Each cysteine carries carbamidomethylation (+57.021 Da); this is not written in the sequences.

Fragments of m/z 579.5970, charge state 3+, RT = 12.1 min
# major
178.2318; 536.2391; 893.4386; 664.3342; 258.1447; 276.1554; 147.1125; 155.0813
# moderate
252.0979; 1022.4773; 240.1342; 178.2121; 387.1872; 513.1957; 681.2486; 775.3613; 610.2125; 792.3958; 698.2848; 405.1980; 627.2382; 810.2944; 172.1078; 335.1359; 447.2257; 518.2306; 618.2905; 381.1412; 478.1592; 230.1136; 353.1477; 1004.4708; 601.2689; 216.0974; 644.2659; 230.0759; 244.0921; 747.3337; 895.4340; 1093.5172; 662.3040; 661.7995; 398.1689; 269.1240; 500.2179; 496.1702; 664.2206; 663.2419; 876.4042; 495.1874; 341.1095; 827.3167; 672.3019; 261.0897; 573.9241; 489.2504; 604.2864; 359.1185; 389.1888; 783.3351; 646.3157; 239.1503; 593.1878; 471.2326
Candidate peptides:
1) (carb)-KNEDNAETQKMEEK (90%)
Mods: carbamylation on the N-terminus | Formula: C68H113N21O30S | Error: +0.5 ppm | Explained intensity: 58% | Bond coverage: 12 of 13 | Observed mass: 1735.769 Da | Order taken from the database: N2-E3
Identified fragments:
536.2391	y4
893.4386	y7
664.3342	y5
258.1447	y2-H2O
276.1554	y2
147.1125	y1
1022.4773	y8
387.1872	y3-H2O
513.1957	b4-NH3
775.3613	y6-NH3
792.3958	y6
405.1980	y3
627.2382	b5-NH3
172.1078	b1
447.2257	y7(2+)
518.2306	y4-H2O
230.1136	internal TQ
1004.4708	y8-H2O
601.2689	b10(2+)
216.0974	internal NE-CO
644.2659	b5
230.0759	internal DN
244.0921	internal NE
1093.5172	y9
662.3040	y11(2+)+i
661.7995	y11(2+)
398.1689	b3-NH3
269.1240	b2-NH3
876.4042	y7-NH3
341.1095	internal NED-H2O
827.3167	b7-NH3
261.0897	internal ME
573.9241	precursor-NH3(3+)
489.2504	internal TQKM
604.2864	y10(2+)
359.1185	internal NED
783.3351	y13(2+)
646.3157	y5-H2O

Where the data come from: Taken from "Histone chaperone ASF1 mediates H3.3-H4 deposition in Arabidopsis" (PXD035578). Taxon: Arabidopsis thaliana. Sample details: strain: Col-0; method: IP-MS, 140 min gradient, Orbitrap. Proteins were subjected to digestion with trypsin. Fragmented using HCD.